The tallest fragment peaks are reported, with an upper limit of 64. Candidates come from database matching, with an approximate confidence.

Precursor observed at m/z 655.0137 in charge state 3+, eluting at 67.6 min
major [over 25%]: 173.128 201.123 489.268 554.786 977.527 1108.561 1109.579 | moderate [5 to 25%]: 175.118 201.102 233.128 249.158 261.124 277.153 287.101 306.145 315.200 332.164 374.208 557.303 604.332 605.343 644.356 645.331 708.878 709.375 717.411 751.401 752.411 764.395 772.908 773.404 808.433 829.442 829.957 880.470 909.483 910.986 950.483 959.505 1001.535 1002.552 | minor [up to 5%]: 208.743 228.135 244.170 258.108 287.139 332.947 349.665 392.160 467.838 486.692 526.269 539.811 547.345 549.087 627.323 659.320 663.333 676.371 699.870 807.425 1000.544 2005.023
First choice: AAYLQETGKPLDEMLRK
Confidence: probable
Modified residues: none | Molecular formula: C86H143N23O27S | Monoisotopic mass: 1962.0244 Da | Mass error: -2.6 ppm | Share of listed intensity explained: 14% | Backbone bonds with an ion: 8 of 16 | Observed mass: 1962.019 Da | Stretches of unproven order: T7-K9, P10-D12, M14-K17
What each peak is: 547.345 y(4), 676.371 y(5), 1001.535 y(8), 644.356 y(11) 2+, 708.878 y(12) 2+, 772.908 y(13) 2+, 829.442 y(14) 2+, 910.986 y(15) 2+, 306.145 b(3), 773.404 y(6)-H2O, 699.870 y(12)-H2O 2+, 764.395 y(13)-NH3 2+
Likely also present: TVMPYISTTPAK (2+), giving 201.123 b(2), 315.200 y(3), 332.164 b(3), 604.332 y(6), 717.411 y(7), 880.470 y(8), 977.527 y(9), 1108.561 y(10)

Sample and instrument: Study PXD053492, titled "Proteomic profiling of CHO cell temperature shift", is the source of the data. The sample was taken from Cricetulus griseus. Recorded for this sample: strain: CHO-K1 (monoclonal antibody producing); material: cells; medium: SFM-II; treatment: 37 °C (no shift). The protease used was trypsin. Instrument: Orbitrap Eclipse, HCD.